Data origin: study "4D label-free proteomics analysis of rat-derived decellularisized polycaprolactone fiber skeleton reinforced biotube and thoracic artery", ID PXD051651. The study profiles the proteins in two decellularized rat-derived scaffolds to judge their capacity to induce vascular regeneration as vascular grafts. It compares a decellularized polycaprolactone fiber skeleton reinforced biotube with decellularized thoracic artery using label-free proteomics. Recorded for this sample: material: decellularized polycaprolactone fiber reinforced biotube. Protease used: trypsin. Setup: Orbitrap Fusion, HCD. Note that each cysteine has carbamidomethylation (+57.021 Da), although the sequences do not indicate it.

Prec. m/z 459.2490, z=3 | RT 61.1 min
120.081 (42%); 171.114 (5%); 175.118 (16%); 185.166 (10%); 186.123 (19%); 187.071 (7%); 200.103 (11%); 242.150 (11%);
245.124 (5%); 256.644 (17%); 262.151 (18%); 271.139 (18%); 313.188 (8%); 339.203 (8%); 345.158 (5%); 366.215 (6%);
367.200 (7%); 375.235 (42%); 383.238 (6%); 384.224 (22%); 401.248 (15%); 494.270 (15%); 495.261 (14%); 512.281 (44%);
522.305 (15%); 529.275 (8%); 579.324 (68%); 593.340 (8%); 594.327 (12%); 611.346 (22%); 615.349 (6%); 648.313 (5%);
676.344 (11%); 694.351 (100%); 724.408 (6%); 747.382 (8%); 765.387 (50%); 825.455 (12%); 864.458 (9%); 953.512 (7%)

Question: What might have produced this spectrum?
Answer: QAALQVADGFISR (confident, 99%)

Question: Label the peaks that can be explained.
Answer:
ion	m/z
y1+	175.118
y2+	262.151
y3+	375.235
y4+	522.305
y5+	579.324
y6+	694.351
y7+	765.387
y8+	864.458
b2+	200.103
b3+	271.139
b4+	384.224
b5+	512.281
b6+	611.346
y2-NH3+	245.124
y6-H2O+	676.344
y7-H2O+	747.382
b4-H2O+	366.215
b4-NH3+	367.200
b5-H2O+	494.270
b5-NH3+	495.261
b6-H2O+	593.340
b6-NH3+	594.327
int. VA	171.114
int. AD	187.071
int. LQ	242.150
int. ALQ	313.188
F immonium	120.081

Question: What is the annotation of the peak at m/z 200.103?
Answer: m/z 200.103 = b2+; the first 2 residues (QA), charge 1+.

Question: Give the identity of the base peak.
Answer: m/z 694.351 = y6+; the last 6 residues (DGFISR), charge 1+.